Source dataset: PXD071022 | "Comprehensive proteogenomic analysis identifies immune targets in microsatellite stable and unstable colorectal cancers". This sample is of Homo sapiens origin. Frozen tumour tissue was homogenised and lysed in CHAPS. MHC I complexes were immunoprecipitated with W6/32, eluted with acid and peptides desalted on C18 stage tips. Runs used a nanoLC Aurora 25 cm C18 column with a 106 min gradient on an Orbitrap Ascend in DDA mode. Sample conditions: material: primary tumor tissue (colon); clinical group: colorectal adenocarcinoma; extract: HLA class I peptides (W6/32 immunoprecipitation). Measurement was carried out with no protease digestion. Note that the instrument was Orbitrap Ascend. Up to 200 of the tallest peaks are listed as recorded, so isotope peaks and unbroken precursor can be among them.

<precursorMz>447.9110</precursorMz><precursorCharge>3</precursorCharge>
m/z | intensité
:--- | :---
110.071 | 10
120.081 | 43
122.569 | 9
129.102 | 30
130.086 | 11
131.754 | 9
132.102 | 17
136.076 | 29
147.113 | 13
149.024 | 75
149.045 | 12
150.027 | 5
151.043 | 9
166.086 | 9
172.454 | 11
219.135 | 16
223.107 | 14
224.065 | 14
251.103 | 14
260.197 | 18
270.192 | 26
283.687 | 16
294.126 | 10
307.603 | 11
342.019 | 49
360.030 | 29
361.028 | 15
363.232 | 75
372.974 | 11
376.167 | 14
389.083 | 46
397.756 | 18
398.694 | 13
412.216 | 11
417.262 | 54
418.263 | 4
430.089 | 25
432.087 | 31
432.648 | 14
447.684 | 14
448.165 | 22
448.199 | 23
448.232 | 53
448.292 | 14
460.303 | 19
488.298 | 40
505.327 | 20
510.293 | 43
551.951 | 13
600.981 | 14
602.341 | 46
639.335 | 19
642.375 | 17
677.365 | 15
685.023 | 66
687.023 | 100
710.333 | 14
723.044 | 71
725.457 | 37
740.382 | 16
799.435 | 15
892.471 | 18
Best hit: RIFANTESYLK
P(correct): 99%
Modified residues: none
Formula: C61H96N16O18
Calculated mass: 1340.7089 Da
Explained intensity: 27%
Backbone bonds with an ion: 8 of 10
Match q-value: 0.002
From protein: Nuclear cap-binding protein subunit 1 (NCBP1, Q09161)
Taxon: Homo sapiens
Residues whose order the peaks leave open: R1-I2, S8-Y9
Annotated peaks:
imm. F: 120.081
y1-H2O: 129.102
y1-NH3: 130.086
imm. Y: 136.076
y1: 147.113
y2: 260.197
b2: 270.192
b3: 417.262
b3 isotope: 418.263
a4: 460.303
b4: 488.298
y4: 510.293
b5: 602.341
y5: 639.335
y6: 740.382